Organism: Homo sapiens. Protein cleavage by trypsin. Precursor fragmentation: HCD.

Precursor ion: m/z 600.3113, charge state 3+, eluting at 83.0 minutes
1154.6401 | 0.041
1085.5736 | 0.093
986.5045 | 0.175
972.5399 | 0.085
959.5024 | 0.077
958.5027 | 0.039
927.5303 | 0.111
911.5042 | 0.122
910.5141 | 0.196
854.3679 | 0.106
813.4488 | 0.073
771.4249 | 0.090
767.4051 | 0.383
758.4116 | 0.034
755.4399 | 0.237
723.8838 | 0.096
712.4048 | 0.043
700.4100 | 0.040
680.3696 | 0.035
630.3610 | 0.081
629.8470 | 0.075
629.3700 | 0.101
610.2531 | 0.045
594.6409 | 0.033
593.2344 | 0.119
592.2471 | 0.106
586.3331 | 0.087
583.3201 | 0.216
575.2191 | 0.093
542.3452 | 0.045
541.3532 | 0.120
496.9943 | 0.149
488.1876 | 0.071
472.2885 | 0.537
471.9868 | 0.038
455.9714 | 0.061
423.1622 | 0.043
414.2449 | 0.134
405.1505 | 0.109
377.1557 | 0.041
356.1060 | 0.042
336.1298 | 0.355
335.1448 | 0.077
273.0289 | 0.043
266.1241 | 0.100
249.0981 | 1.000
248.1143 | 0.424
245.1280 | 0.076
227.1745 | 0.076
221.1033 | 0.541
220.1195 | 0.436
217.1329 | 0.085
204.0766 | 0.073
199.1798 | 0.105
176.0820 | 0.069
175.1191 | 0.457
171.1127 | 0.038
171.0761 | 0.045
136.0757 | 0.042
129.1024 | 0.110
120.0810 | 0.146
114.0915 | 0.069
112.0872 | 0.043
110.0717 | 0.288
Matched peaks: 175.1191 y1; 541.3532 y4; 927.5303 y8; 586.3331 y10 2+; 629.8470 y11 2+; 680.3696 y12 2+; 723.8838 y13 2+; 767.4051 y14 2+; 266.1241 b2; 712.4048 y6-NH3; 813.4488 y7-NH3; 910.5141 y8-NH3; 1154.6401 y10-NH3; 758.4116 y14-H2O 2+; 248.1143 b2-H2O; 249.0981 b2-NH3; 335.1448 b3-H2O; 336.1298 b3-NH3; 423.1622 b4-NH3; 610.2531 b6-H2O; 854.3679 b8-H2O; 594.6409 precursor-NH3 3+; 217.1329 int(PF-CO); 245.1280 int(PF); 110.0717 immonium H; 112.0872 immonium R-NH3; 120.0810 immonium F
Likeliest peptide: QHSSTSPFPTSTPLRR (99%)
Molecular formula: C77H123N25O25 | Precursor error: -0.1 ppm | Share of listed intensity explained: 50% | Bond coverage: 8 of 15 | Order not shown by the fragments: Q1-H2, P7-F8, P9-T12, P13-R15